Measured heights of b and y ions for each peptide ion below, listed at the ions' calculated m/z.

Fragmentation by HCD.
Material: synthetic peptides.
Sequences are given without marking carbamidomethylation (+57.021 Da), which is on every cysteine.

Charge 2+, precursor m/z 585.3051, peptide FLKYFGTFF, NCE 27
  166.086   100 y1
  261.160   21 b2
  313.155   69 y2
  389.255   4 b3
  429.231   5 b7^2
  471.224   4 y4
  552.318   13 b4
  618.292   5 y5
  699.386   14 b5
  756.408   9 b6
  781.356   3 y6
  857.456   71 b7
  909.451   80 y7
  1004.524   39 b8
  1022.535   14 y8

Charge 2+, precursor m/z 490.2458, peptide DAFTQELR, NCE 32
  175.119   13 y1
  187.071   21 b2
  288.203   20 y2
  323.680   4 y5^2
  334.140   6 b3
  397.214   4 y6^2
  417.246   16 y3
  435.187   2 b4
  545.304   50 y4
  646.352   100 y5
  793.420   49 y6

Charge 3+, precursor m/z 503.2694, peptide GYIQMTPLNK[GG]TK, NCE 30
  147.113   8 y1
  221.092   35 b2
  248.160   15 y2
  302.674   1 y4^2
  334.176   15 b3
  407.743   71 y6^2
  458.267   11 y7^2
  462.235   9 b4
  490.298   23 y3
  523.787   4 y8^2
  587.816   4 y9^2
  593.275   7 b5
  604.341   78 y4
  644.358   3 y10^2
  694.323   8 b6
  717.425   23 y5
  814.478   100 y6
  915.526   22 y7
  1046.566   22 y8

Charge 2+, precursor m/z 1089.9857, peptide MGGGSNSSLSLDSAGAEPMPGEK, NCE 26
  147.113   2 y1
  390.144   4 b5
  430.230   100 y4
  504.187   8 b6
  561.270   6 y5
  591.219   7 b7
  658.323   84 y6
  787.365   19 y7
  791.335   9 b9
  858.403   9 y8
  878.367   4 b10
  915.424   41 y9
  986.461   15 y10
  995.955   4 y21^2
  1024.465   4 y22^2
  1073.493   32 y11
  1106.478   9 b12
  1188.520   43 y12
  1193.510   6 b13
  1264.547   4 b14
  1301.604   22 y13
  1388.636   60 y14
  1501.720   16 y15
  1521.649   12 b17
  1588.752   15 y16
  1675.784   12 y17
  1749.742   8 b19
  1789.827   4 y18